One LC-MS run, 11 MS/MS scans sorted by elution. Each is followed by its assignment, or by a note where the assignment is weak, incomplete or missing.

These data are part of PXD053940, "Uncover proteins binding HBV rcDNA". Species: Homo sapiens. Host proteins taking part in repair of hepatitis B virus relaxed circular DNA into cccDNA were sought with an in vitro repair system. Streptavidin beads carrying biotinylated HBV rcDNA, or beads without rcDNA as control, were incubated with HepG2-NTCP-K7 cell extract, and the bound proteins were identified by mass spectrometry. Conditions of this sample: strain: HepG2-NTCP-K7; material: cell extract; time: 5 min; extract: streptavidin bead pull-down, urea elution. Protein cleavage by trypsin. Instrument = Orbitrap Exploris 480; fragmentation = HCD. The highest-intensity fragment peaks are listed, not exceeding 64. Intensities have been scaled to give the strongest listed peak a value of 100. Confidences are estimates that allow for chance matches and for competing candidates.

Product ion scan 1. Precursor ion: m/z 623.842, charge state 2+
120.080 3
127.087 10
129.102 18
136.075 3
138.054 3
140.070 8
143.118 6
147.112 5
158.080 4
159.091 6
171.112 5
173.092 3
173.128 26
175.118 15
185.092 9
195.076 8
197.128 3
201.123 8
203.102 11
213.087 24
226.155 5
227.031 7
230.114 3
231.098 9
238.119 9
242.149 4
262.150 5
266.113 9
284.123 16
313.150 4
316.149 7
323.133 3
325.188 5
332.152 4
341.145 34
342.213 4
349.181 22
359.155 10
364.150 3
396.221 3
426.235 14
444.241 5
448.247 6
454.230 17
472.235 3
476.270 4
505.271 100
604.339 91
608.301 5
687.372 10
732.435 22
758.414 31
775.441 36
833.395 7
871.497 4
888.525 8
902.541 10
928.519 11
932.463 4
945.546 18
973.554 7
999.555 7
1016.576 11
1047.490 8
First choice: ETAGLK(carb)VGVSSR (90%)
Modified residues: carbamylation on K6; Share of listed intensity explained: 67%; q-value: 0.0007; Neutral mass: 1245.669 Da
Annotated peaks:
120.080 3 unassigned
127.087 10 unassigned
129.102 18 unassigned
136.075 3 unassigned
138.054 3 unassigned
140.070 8 unassigned
143.118 6 GL-CO internal
147.112 5 unassigned
158.080 4 unassigned
159.091 6 unassigned
171.112 5 GL internal
173.092 3 TA internal
173.128 26 unassigned
175.118 15 y1
185.092 9 unassigned
195.076 8 unassigned
197.128 3 unassigned
201.123 8 unassigned
203.102 11 a2
213.087 24 b2-H2O
226.155 5 unassigned
227.031 7 unassigned
230.114 3 TAG internal
231.098 9 b2
238.119 9 unassigned
242.149 4 AGL internal
262.150 5 y2
266.113 9 unassigned
284.123 16 b3-H2O
313.150 4 unassigned
316.149 7 unassigned
323.133 3 unassigned
325.188 5 unassigned
332.152 4 y3-NH3
341.145 34 b4-H2O
342.213 4 GLK(carb) internal
349.181 22 y3
359.155 10 b4
364.150 3 unassigned
396.221 3 unassigned
426.235 14 unassigned
444.241 5 a5
448.247 6 y4
454.230 17 b5-H2O
472.235 3 b5
476.270 4 unassigned
505.271 100 y5
604.339 91 y6
608.301 5 unassigned
687.372 10 unassigned
732.435 22 unassigned
758.414 31 y7-NH3
775.441 36 y7
833.395 7 unassigned
871.497 4 y8-NH3
888.525 8 y8
902.541 10 unassigned
928.519 11 y9-NH3
932.463 4 unassigned
945.546 18 y9
973.554 7 unassigned
999.555 7 y10-NH3
1016.576 11 y10
1047.490 8 unassigned

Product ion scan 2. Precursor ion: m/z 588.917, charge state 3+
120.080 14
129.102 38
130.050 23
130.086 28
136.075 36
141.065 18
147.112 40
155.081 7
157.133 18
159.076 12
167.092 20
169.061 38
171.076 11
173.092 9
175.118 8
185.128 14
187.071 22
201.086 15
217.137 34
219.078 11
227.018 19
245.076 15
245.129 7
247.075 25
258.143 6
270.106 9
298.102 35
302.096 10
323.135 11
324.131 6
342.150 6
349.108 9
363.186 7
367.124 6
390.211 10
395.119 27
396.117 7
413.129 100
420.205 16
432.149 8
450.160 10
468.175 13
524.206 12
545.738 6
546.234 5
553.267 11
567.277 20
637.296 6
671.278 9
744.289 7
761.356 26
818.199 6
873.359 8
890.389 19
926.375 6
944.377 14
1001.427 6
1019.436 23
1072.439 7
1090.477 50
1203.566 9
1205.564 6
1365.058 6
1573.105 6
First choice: EGEDMIAEEH(cam)FGSEK (75%); or other (25%)
Neutral mass: 1763.729 Da
Annotated peaks:
120.080 14 immonium F
129.102 38 y1-H2O
130.050 23 unassigned
130.086 28 y1-NH3
136.075 36 unassigned
141.065 18 unassigned
147.112 40 y1
155.081 7 unassigned
157.133 18 IA-CO internal
159.076 12 a2
167.092 20 unassigned
169.061 38 b2-H2O
171.076 11 unassigned
173.092 9 y3-H2O²⁺
175.118 8 unassigned
185.128 14 IA internal
187.071 22 b2
201.086 15 AE internal
217.137 34 MI-CO internal
219.078 11 DM-CO internal
227.018 19 unassigned
245.076 15 ED internal
245.129 7 MI internal
247.075 25 DM internal
258.143 6 y2-H2O
270.106 9 unassigned
298.102 35 b3-H2O
302.096 10 GED internal
323.135 11 unassigned
324.131 6 EH(cam) internal
342.150 6 unassigned
349.108 9 unassigned
363.186 7 y3
367.124 6 unassigned
390.211 10 unassigned
395.119 27 unassigned
396.117 7 unassigned
413.129 100 b4-H2O
420.205 16 y4
432.149 8 unassigned
450.160 10 unassigned
468.175 13 unassigned
524.206 12 AEEH(cam) internal
545.738 6 y9²⁺
546.234 5 unassigned
553.267 11 unassigned
567.277 20 y5
637.296 6 unassigned
671.278 9 unassigned
744.289 7 unassigned
761.356 26 y6
818.199 6 unassigned
873.359 8 unassigned
890.389 19 y7
926.375 6 unassigned
944.377 14 unassigned
1001.427 6 y8-H2O
1019.436 23 y8
1072.439 7 unassigned
1090.477 50 y9
1203.566 9 y10
1205.564 6 unassigned
1365.058 6 unassigned
1573.105 6 unassigned

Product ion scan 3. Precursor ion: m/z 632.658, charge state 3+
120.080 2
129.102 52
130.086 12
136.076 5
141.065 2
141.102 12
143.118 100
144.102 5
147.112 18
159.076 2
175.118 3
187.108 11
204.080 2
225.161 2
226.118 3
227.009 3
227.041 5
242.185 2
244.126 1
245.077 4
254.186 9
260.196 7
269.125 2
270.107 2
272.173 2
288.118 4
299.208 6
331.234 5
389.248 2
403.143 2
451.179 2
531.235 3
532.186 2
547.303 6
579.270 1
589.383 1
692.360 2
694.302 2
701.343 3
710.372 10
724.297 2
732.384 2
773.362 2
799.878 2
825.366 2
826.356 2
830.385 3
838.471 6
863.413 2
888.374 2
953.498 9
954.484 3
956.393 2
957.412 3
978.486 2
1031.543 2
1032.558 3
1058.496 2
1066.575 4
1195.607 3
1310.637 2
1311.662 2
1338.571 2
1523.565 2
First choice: (cam)-LKGTEDELDKYSEALK (70%); or other (30%)
Neutral mass: 1894.952 Da
Annotated peaks:
120.080 2 unassigned
129.102 52 y1-H2O
130.086 12 y1-NH3
136.076 5 immonium Y
141.065 2 GT-H2O internal
141.102 12 b2-H2O²⁺
143.118 100 a1
144.102 5 unassigned
147.112 18 y1
159.076 2 GT internal
175.118 3 unassigned
187.108 11 unassigned
204.080 2 unassigned
225.161 2 unassigned
226.118 3 unassigned
227.009 3 unassigned
227.041 5 unassigned
242.185 2 y2-H2O
244.126 1 DK internal
245.077 4 ED internal
254.186 9 unassigned
260.196 7 y2
269.125 2 unassigned
270.107 2 GTE-H2O internal
272.173 2 unassigned
288.118 4 GTE internal
299.208 6 b2
331.234 5 y3
389.248 2 unassigned
403.143 2 GTED internal
451.179 2 YSEA internal
531.235 3 unassigned
532.186 2 unassigned
547.303 6 y5
579.270 1 unassigned
589.383 1 unassigned
692.360 2 y6-H2O
694.302 2 unassigned
701.343 3 b6
710.372 10 y6
724.297 2 unassigned
732.384 2 unassigned
773.362 2 unassigned
799.878 2 unassigned
825.366 2 unassigned
826.356 2 unassigned
830.385 3 b7
838.471 6 y7
863.413 2 unassigned
888.374 2 unassigned
953.498 9 y8
954.484 3 unassigned
956.393 2 unassigned
957.412 3 unassigned
978.486 2 unassigned
1031.543 2 unassigned
1032.558 3 unassigned
1058.496 2 b9
1066.575 4 y9
1195.607 3 y10
1310.637 2 y11
1311.662 2 unassigned
1338.571 2 unassigned
1523.565 2 unassigned

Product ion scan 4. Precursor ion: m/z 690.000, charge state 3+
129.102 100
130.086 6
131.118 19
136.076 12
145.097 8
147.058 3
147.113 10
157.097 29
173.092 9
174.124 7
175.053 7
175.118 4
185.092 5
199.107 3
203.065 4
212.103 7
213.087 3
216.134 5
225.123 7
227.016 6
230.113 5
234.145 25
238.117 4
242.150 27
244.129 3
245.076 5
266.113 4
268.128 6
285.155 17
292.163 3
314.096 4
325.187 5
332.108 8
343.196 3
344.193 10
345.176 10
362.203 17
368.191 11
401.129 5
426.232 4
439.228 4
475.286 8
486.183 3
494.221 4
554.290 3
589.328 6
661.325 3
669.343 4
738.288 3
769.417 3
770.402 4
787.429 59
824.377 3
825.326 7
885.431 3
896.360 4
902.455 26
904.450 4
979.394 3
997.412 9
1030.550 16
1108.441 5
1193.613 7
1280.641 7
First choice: (carb)-LQTASDESYKDPTNIQSK (80%); or other (20%)
Neutral mass: 2066.978 Da
Annotated peaks:
129.102 100 a1
130.086 6 y1-NH3
131.118 19 unassigned
136.076 12 immonium Y
145.097 8 unassigned
147.058 3 unassigned
147.113 10 y1
157.097 29 b1
173.092 9 y3-NH3²⁺
174.124 7 unassigned
175.053 7 unassigned
175.118 4 unassigned
185.092 5 DP-CO internal
199.107 3 PT internal
203.065 4 SD internal
212.103 7 QT-H2O internal
213.087 3 DP internal
216.134 5 y2-H2O
225.123 7 unassigned
227.016 6 unassigned
230.113 5 QT internal
234.145 25 y2
238.117 4 unassigned
242.150 27 IQ internal
244.129 3 KD internal
245.076 5 DE internal
266.113 4 unassigned
268.128 6 b2-NH3
285.155 17 b2
292.163 3 YK internal
314.096 4 SDE-H2O internal
325.187 5 unassigned
332.108 8 SDE internal
343.196 3 unassigned
344.193 10 y3-H2O
345.176 10 y3-NH3
362.203 17 y3
368.191 11 b3-H2O
401.129 5 unassigned
426.232 4 PTNI internal
439.228 4 b4-H2O
475.286 8 y4
486.183 3 unassigned
494.221 4 SYKD internal
554.290 3 PTNIQ internal
589.328 6 y5
661.325 3 unassigned
669.343 4 unassigned
738.288 3 unassigned
769.417 3 y7-H2O
770.402 4 y7-NH3
787.429 59 y7
824.377 3 unassigned
825.326 7 unassigned
885.431 3 y8-NH3
896.360 4 unassigned
902.455 26 y8
904.450 4 unassigned
979.394 3 unassigned
997.412 9 unassigned
1030.550 16 y9
1108.441 5 unassigned
1193.613 7 y10
1280.641 7 y11

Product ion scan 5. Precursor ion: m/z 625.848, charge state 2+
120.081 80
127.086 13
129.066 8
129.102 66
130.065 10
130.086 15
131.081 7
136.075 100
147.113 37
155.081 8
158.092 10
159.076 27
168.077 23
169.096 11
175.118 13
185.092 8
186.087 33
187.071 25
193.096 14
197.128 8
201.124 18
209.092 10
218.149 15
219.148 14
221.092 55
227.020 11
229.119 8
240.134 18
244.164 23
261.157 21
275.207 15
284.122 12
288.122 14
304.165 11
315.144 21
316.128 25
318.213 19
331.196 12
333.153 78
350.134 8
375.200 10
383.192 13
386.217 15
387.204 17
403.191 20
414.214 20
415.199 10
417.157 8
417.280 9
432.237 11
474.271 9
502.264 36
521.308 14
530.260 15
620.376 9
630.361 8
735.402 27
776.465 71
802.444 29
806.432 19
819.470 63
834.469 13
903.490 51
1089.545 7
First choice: QGFVPAAYVK(carb)K (90%)
Modified residues: carbamylation on K10; Share of listed intensity explained: 51%; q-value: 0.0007; Neutral mass: 1249.681 Da
Annotated peaks:
120.081 80 immonium F
127.086 13 unassigned
129.066 8 unassigned
129.102 66 y1-H2O
130.065 10 unassigned
130.086 15 y1-NH3
131.081 7 unassigned
136.075 100 immonium Y
147.113 37 y1
155.081 8 unassigned
158.092 10 a2
159.076 27 unassigned
168.077 23 b2-H2O
169.096 11 PA internal
175.118 13 unassigned
185.092 8 unassigned
186.087 33 b2
187.071 25 unassigned
193.096 14 unassigned
197.128 8 VP internal
201.124 18 unassigned
209.092 10 unassigned
218.149 15 unassigned
219.148 14 unassigned
221.092 55 unassigned
227.020 11 unassigned
229.119 8 unassigned
240.134 18 PAA internal
244.164 23 unassigned
261.157 21 unassigned
275.207 15 unassigned
284.122 12 unassigned
288.122 14 unassigned
304.165 11 GFV internal
315.144 21 b3-H2O
316.128 25 b3-NH3
318.213 19 y2
331.196 12 unassigned
333.153 78 b3
350.134 8 unassigned
375.200 10 unassigned
383.192 13 unassigned
386.217 15 unassigned
387.204 17 unassigned
403.191 20 unassigned
414.214 20 b4-H2O
415.199 10 b4-NH3
417.157 8 unassigned
417.280 9 y3
432.237 11 unassigned
474.271 9 unassigned
502.264 36 PAAYV internal
521.308 14 unassigned
530.260 15 unassigned
620.376 9 unassigned
630.361 8 unassigned
735.402 27 unassigned
776.465 71 unassigned
802.444 29 y7-NH3
806.432 19 unassigned
819.470 63 y7
834.469 13 unassigned
903.490 51 unassigned
1089.545 7 unassigned

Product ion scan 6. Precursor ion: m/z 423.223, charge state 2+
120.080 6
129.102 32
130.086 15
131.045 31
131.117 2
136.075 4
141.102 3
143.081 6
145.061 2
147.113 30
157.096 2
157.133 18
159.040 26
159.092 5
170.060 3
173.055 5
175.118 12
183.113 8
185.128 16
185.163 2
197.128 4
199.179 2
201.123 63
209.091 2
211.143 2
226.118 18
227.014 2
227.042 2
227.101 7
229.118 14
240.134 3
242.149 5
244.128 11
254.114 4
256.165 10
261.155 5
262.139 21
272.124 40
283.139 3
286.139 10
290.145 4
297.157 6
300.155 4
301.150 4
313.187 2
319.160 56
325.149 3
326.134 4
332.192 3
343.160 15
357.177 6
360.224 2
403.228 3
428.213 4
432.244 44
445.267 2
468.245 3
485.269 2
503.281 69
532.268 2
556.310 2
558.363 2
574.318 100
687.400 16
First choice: (carb)-DLAALGDK (85%); or other (15%)
Modified residues: carbamylation on the N-terminus; Share of listed intensity explained: 74%; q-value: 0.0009; Neutral mass: 844.431 Da
Annotated peaks:
120.080 6 unassigned
129.102 32 y1-H2O
130.086 15 y1-NH3
131.045 31 a1
131.117 2 unassigned
136.075 4 unassigned
141.102 3 unassigned
143.081 6 AA internal
145.061 2 GD-CO internal
147.113 30 y1
157.096 2 unassigned
157.133 18 LA-CO internal
159.040 26 b1
159.092 5 unassigned
170.060 3 unassigned
173.055 5 GD internal
175.118 12 unassigned
183.113 8 unassigned
185.128 16 LA internal
185.163 2 unassigned
197.128 4 unassigned
199.179 2 unassigned
201.123 63 unassigned
209.091 2 unassigned
211.143 2 unassigned
226.118 18 unassigned
227.014 2 unassigned
227.042 2 unassigned
227.101 7 unassigned
229.118 14 unassigned
240.134 3 unassigned
242.149 5 ALG internal
244.128 11 a2
254.114 4 b2-H2O
256.165 10 LAA internal
261.155 5 unassigned
262.139 21 y2
272.124 40 b2
283.139 3 unassigned
286.139 10 LGD internal
290.145 4 unassigned
297.157 6 unassigned
300.155 4 unassigned
301.150 4 y3-H2O
313.187 2 AALG internal
319.160 56 y3
325.149 3 b3-H2O
326.134 4 unassigned
332.192 3 unassigned
343.160 15 b3
357.177 6 ALGD internal
360.224 2 unassigned
403.228 3 unassigned
428.213 4 unassigned
432.244 44 y4
445.267 2 unassigned
468.245 3 unassigned
485.269 2 y5-H2O
503.281 69 y5
532.268 2 unassigned
556.310 2 y6-H2O
558.363 2 unassigned
574.318 100 y6
687.400 16 y7

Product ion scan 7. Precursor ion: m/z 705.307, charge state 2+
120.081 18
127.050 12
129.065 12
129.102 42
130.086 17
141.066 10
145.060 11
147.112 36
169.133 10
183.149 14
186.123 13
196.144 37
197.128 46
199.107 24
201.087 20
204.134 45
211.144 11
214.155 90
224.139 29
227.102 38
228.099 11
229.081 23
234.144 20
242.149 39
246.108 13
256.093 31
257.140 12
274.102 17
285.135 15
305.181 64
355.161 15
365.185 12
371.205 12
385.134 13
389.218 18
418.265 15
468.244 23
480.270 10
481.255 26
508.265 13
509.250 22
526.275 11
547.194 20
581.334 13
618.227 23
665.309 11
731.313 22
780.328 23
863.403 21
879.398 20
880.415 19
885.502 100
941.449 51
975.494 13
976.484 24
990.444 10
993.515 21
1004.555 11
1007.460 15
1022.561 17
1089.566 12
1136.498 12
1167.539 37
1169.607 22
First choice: (cam)-DTEQVDNWMSK (55%); or D(cam)TEQVDNWMSK (10%); or other (35%)
Neutral mass: 1408.599 Da
Annotated peaks for the first candidate:
120.081 18 unassigned
127.050 12 unassigned
129.065 12 unassigned
129.102 42 y1-H2O
130.086 17 y1-NH3
141.066 10 unassigned
145.060 11 a1
147.112 36 y1
169.133 10 unassigned
183.149 14 unassigned
186.123 13 unassigned
196.144 37 unassigned
197.128 46 unassigned
199.107 24 unassigned
201.087 20 unassigned
204.134 45 unassigned
211.144 11 unassigned
214.155 90 unassigned
224.139 29 unassigned
227.102 38 unassigned
228.099 11 unassigned
229.081 23 unassigned
234.144 20 y2
242.149 39 unassigned
246.108 13 a2
256.093 31 b2-H2O
257.140 12 unassigned
274.102 17 b2
285.135 15 unassigned
305.181 64 unassigned
355.161 15 unassigned
365.185 12 y3
371.205 12 unassigned
385.134 13 b3-H2O
389.218 18 unassigned
418.265 15 unassigned
468.244 23 unassigned
480.270 10 unassigned
481.255 26 unassigned
508.265 13 unassigned
509.250 22 unassigned
526.275 11 unassigned
547.194 20 unassigned
581.334 13 unassigned
618.227 23 unassigned
665.309 11 y5
731.313 22 unassigned
780.328 23 y6
863.403 21 unassigned
879.398 20 y7
880.415 19 unassigned
885.502 100 unassigned
941.449 51 unassigned
975.494 13 unassigned
976.484 24 unassigned
990.444 10 y8-NH3
993.515 21 unassigned
1004.555 11 unassigned
1007.460 15 y8
1022.561 17 unassigned
1089.566 12 unassigned
1136.498 12 y9
1167.539 37 unassigned
1169.607 22 unassigned

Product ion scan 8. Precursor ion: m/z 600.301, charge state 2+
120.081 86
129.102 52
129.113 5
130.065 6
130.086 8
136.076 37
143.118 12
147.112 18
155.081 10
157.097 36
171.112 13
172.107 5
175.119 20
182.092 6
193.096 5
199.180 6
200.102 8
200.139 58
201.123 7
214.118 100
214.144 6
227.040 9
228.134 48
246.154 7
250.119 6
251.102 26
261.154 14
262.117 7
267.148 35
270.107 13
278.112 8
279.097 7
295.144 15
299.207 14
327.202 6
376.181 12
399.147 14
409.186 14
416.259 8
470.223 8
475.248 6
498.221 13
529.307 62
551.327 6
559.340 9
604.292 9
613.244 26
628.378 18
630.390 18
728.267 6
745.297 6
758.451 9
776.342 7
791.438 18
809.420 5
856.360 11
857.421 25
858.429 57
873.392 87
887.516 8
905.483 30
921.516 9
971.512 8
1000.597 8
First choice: (carb)-LGLPGDEVDNK (85%); or other (15%)
Modified residues: carbamylation on the N-terminus; Share of listed intensity explained: 36%; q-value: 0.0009; Neutral mass: 1198.587 Da
Annotated peaks:
120.081 86 unassigned
129.102 52 a1
129.113 5 unassigned
130.065 6 unassigned
130.086 8 y1-NH3
136.076 37 unassigned
143.118 12 unassigned
147.112 18 y1
155.081 10 unassigned
157.097 36 b1
171.112 13 unassigned
172.107 5 unassigned
175.119 20 unassigned
182.092 6 unassigned
193.096 5 unassigned
199.180 6 unassigned
200.102 8 unassigned
200.139 58 unassigned
201.123 7 unassigned
214.118 100 b2
214.144 6 unassigned
227.040 9 unassigned
228.134 48 unassigned
246.154 7 unassigned
250.119 6 unassigned
251.102 26 unassigned
261.154 14 y2
262.117 7 unassigned
267.148 35 unassigned
270.107 13 PGD internal
278.112 8 unassigned
279.097 7 unassigned
295.144 15 unassigned
299.207 14 a3
327.202 6 b3
376.181 12 y3
399.147 14 PGDE internal
409.186 14 unassigned
416.259 8 unassigned
470.223 8 unassigned
475.248 6 y4
498.221 13 PGDEV internal
529.307 62 unassigned
551.327 6 unassigned
559.340 9 unassigned
604.292 9 y5
613.244 26 PGDEVD internal
628.378 18 unassigned
630.390 18 unassigned
728.267 6 unassigned
745.297 6 unassigned
758.451 9 unassigned
776.342 7 y7
791.438 18 unassigned
809.420 5 unassigned
856.360 11 y8-NH3
857.421 25 unassigned
858.429 57 unassigned
873.392 87 y8
887.516 8 unassigned
905.483 30 unassigned
921.516 9 unassigned
971.512 8 unassigned
1000.597 8 unassigned

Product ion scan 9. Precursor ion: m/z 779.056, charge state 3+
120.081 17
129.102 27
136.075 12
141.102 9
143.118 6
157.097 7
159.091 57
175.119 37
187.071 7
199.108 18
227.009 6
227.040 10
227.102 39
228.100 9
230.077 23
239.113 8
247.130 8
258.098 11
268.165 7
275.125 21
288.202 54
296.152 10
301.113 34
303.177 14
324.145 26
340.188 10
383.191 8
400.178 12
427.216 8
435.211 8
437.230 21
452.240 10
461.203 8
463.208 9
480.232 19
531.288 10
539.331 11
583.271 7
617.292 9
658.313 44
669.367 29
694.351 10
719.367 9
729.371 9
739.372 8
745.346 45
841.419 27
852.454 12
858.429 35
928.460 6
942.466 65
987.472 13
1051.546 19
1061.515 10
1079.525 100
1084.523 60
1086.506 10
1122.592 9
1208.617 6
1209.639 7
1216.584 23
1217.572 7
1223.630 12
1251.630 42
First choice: (carb)-GEAVLRPGLDAEPELSPEEQR (65%); or other (35%)
Neutral mass: 2334.146 Da
Annotated peaks:
120.081 17 unassigned
129.102 27 unassigned
136.075 12 unassigned
141.102 9 unassigned
143.118 6 unassigned
157.097 7 unassigned
159.091 57 unassigned
175.119 37 y1
187.071 7 unassigned
199.108 18 unassigned
227.009 6 unassigned
227.040 10 unassigned
227.102 39 unassigned
228.100 9 unassigned
230.077 23 b2
239.113 8 unassigned
247.130 8 unassigned
258.098 11 unassigned
268.165 7 PGL internal
275.125 21 unassigned
288.202 54 unassigned
296.152 10 unassigned
301.113 34 b3
303.177 14 y2
324.145 26 unassigned
340.188 10 PEL internal
383.191 8 PGLD internal
400.178 12 b4
427.216 8 PELS internal
435.211 8 unassigned
437.230 21 unassigned
452.240 10 unassigned
461.203 8 unassigned
463.208 9 unassigned
480.232 19 unassigned
531.288 10 unassigned
539.331 11 unassigned
583.271 7 PGLDAE internal
617.292 9 unassigned
658.313 44 y5
669.367 29 b6
694.351 10 unassigned
719.367 9 unassigned
729.371 9 unassigned
739.372 8 b14²⁺
745.346 45 y6
841.419 27 unassigned
852.454 12 unassigned
858.429 35 y7
928.460 6 unassigned
942.466 65 unassigned
987.472 13 y8
1051.546 19 b10
1061.515 10 unassigned
1079.525 100 unassigned
1084.523 60 y9
1086.506 10 unassigned
1122.592 9 b11
1208.617 6 unassigned
1209.639 7 unassigned
1216.584 23 unassigned
1217.572 7 unassigned
1223.630 12 a12
1251.630 42 b12

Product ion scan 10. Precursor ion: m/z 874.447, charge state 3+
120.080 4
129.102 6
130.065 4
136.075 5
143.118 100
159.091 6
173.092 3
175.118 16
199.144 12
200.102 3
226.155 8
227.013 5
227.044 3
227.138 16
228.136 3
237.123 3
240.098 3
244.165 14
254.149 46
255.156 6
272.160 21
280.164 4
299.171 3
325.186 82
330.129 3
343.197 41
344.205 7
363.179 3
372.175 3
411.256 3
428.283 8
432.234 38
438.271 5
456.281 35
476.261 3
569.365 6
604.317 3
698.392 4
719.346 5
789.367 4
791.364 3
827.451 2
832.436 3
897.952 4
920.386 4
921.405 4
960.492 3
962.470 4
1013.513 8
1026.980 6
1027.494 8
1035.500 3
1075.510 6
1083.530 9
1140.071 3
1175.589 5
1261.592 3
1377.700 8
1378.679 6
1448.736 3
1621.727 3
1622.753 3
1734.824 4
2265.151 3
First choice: (cam)-LTAIIEEAEEAPGARPQLQDAWR (40%); or other (60%)
Neutral mass: 2620.319 Da
Annotated peaks:
120.080 4 unassigned
129.102 6 unassigned
130.065 4 unassigned
136.075 5 unassigned
143.118 100 a1
159.091 6 immonium W
173.092 3 TA internal
175.118 16 y1
199.144 12 unassigned
200.102 3 unassigned
226.155 8 unassigned
227.013 5 unassigned
227.044 3 unassigned
227.138 16 unassigned
228.136 3 unassigned
237.123 3 unassigned
240.098 3 unassigned
244.165 14 a2
254.149 46 b2-H2O
255.156 6 unassigned
272.160 21 b2
280.164 4 unassigned
299.171 3 unassigned
325.186 82 b3-H2O
330.129 3 EEA internal
343.197 41 b3
344.205 7 unassigned
363.179 3 unassigned
372.175 3 IEE internal
411.256 3 unassigned
428.283 8 a4
432.234 38 y3
438.271 5 b4-H2O
456.281 35 b4
476.261 3 unassigned
569.365 6 b5
604.317 3 unassigned
698.392 4 unassigned
719.346 5 unassigned
789.367 4 unassigned
791.364 3 unassigned
827.451 2 b7
832.436 3 unassigned
897.952 4 y16²⁺
920.386 4 unassigned
921.405 4 unassigned
960.492 3 unassigned
962.470 4 y17²⁺
1013.513 8 y8
1026.980 6 y18²⁺
1027.494 8 unassigned
1035.500 3 unassigned
1075.510 6 unassigned
1083.530 9 y19²⁺
1140.071 3 y20²⁺
1175.589 5 y21²⁺
1261.592 3 unassigned
1377.700 8 y12-NH3
1378.679 6 unassigned
1448.736 3 y13-NH3
1621.727 3 unassigned
1622.753 3 unassigned
1734.824 4 unassigned
2265.151 3 unassigned

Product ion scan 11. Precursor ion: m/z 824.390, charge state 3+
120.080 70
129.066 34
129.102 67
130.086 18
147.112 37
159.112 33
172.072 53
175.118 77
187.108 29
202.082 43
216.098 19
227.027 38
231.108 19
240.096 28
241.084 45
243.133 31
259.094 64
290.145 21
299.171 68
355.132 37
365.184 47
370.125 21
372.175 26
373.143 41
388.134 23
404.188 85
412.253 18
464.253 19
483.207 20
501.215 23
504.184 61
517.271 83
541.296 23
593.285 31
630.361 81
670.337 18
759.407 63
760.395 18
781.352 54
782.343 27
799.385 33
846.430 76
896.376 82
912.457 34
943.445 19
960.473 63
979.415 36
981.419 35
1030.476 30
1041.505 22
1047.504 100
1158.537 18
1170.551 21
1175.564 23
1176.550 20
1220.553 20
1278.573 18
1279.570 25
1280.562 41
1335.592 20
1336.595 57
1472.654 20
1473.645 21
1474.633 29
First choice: (carb)-AGSNMLLIGVHGPTTPC(cam)EEVSMK (90%)
Modified residues: carbamylation on the N-terminus and carbamidomethylation on C17; Share of listed intensity explained: 25%; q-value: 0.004; Neutral mass: 2470.148 Da
Annotated peaks:
120.080 70 unassigned
129.066 34 unassigned
129.102 67 y1-H2O
130.086 18 y1-NH3
147.112 37 y1
159.112 33 unassigned
172.072 53 b2
175.118 77 unassigned
187.108 29 unassigned
202.082 43 unassigned
216.098 19 unassigned
227.027 38 unassigned
231.108 19 a3
240.096 28 unassigned
241.084 45 unassigned
243.133 31 unassigned
259.094 64 unassigned
290.145 21 unassigned
299.171 68 unassigned
355.132 37 b4-H2O
365.184 47 y3
370.125 21 unassigned
372.175 26 unassigned
373.143 41 b4
388.134 23 unassigned
404.188 85 unassigned
412.253 18 unassigned
464.253 19 y4
483.207 20 unassigned
501.215 23 unassigned
504.184 61 b5
517.271 83 unassigned
541.296 23 unassigned
593.285 31 y5
630.361 81 unassigned
670.337 18 unassigned
759.407 63 unassigned
760.395 18 unassigned
781.352 54 unassigned
782.343 27 unassigned
799.385 33 unassigned
846.430 76 unassigned
896.376 82 unassigned
912.457 34 unassigned
943.445 19 unassigned
960.473 63 unassigned
979.415 36 y8
981.419 35 unassigned
1030.476 30 unassigned
1041.505 22 y19-NH3²⁺
1047.504 100 unassigned
1158.537 18 unassigned
1170.551 21 y22-NH3²⁺
1175.564 23 unassigned
1176.550 20 unassigned
1220.553 20 unassigned
1278.573 18 y11
1279.570 25 y11 M+1
1280.562 41 unassigned
1335.592 20 y12
1336.595 57 unassigned
1472.654 20 y13
1473.645 21 y13 M+1
1474.633 29 unassigned